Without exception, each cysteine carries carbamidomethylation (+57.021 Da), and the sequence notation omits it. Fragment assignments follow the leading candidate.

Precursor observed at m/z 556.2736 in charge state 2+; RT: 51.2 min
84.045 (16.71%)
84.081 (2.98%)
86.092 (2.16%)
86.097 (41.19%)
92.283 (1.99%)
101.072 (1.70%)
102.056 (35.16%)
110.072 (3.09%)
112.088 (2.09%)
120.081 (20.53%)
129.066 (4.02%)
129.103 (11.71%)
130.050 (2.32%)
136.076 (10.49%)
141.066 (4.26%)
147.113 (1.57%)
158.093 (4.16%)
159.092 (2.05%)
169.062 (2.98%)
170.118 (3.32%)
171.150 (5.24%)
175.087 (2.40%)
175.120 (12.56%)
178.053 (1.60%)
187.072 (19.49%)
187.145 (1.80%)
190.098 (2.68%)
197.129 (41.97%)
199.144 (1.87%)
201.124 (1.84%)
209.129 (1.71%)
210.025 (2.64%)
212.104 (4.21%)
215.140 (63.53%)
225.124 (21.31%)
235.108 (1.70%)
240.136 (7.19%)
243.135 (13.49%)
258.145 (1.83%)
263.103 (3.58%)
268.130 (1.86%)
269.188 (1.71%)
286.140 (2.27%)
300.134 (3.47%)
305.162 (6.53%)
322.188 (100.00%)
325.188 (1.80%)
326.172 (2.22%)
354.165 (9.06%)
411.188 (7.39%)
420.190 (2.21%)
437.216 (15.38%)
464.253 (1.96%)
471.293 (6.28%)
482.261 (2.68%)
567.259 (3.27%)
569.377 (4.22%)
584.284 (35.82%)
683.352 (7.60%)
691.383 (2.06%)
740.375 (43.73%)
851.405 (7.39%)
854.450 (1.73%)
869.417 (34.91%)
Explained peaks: y1 +R = 175.120, y2 +F = 322.188, y3 +D = 437.216, y4 +F = 584.284, y5 +V = 683.352, y6 +G = 740.375, y7 +E = 869.417, b2 +EL = 243.135, y1-17 = 158.093, y2-17 = 305.162, y3-17 = 420.190, y4-17 = 567.259, y7-18 = 851.405, b2-18 = 225.124, b3-18 = 354.165, b4-18 = 411.188, a1 = 102.056, a2 = 215.140, internal EG-18 = 169.062, internal EG = 187.072, internal FD-28 = 235.108, internal FD = 263.103, internal EGV-18 = 268.130, internal EGV = 286.140, imm E-18 = 84.045, imm L/I = 86.097, imm R-17 = 112.088, imm F = 120.081
Putative peptide: ELEGVFDFR
How sure: confident, 99%
Elemental formula: C51H74N12O16; Monoisotopic mass: 1110.5346 Da; Matched intensity: 77%; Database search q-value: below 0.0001; Organism: Gibberella zeae; Observed mass: 1110.533 Da; Order taken from the database: E1-L2

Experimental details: Species sampled: Fusarium graminearum. Experimental condition: extract: stress granule-enriched fraction. Proteins were digested with trypsin. Tandem mass spectra were obtained on Q Exactive.